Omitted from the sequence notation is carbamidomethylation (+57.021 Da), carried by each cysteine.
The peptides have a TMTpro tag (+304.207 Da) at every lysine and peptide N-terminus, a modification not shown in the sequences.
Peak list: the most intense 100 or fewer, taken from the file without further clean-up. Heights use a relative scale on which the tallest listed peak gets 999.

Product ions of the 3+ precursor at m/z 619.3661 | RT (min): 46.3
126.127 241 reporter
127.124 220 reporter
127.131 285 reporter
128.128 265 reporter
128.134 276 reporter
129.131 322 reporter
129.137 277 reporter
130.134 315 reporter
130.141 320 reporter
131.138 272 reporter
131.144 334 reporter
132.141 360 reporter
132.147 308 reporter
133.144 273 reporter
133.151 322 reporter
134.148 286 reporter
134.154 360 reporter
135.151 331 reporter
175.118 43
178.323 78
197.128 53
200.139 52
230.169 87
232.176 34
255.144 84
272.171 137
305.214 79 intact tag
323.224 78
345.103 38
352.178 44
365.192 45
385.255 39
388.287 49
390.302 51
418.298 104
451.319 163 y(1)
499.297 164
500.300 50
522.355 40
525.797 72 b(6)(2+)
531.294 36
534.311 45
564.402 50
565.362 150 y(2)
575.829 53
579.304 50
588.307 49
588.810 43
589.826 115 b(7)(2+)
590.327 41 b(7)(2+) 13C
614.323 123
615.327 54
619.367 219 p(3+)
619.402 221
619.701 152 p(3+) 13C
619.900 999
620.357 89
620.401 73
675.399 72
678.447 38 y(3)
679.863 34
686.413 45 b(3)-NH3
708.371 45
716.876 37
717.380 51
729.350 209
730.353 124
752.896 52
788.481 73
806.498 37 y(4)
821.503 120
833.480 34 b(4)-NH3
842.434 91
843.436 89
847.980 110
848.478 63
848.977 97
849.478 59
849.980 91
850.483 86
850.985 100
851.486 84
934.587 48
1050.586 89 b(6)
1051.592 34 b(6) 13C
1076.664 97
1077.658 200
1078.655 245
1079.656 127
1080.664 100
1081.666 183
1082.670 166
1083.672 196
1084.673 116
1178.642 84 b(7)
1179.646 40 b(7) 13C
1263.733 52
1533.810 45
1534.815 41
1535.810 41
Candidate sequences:
1. RIEFAEQINK [secure]
Modified residues: only the fixed ones | Molecular formula: C71[13C]14H140N18[15N]4O23 | Calculated mass: 1855.0813 Da | Precursor mass error: -2.6 ppm | Intensity explained: 51% | Bonds covered: 4 of 9 | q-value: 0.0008 | Source protein: Pinin (PNN, Q9H307) | Location: 271-280 | Protein's organism: Homo sapiens | Order not fixed by the main ion series: R1-E6

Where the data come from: Species: Homo sapiens. Sample conditions: strain: SK-N-BE(2)C; material: cells; medium: DMEM with 10% fetal bovine serum; mixed conditions: Regorafenib vs DMSO vehicle, DHODH shRNA knockdown vs LacZ control; fraction: fraction 7. Peptides were generated by digestion with trypsin. Instrument: Orbitrap Fusion Lumos; fragmentation: HCD.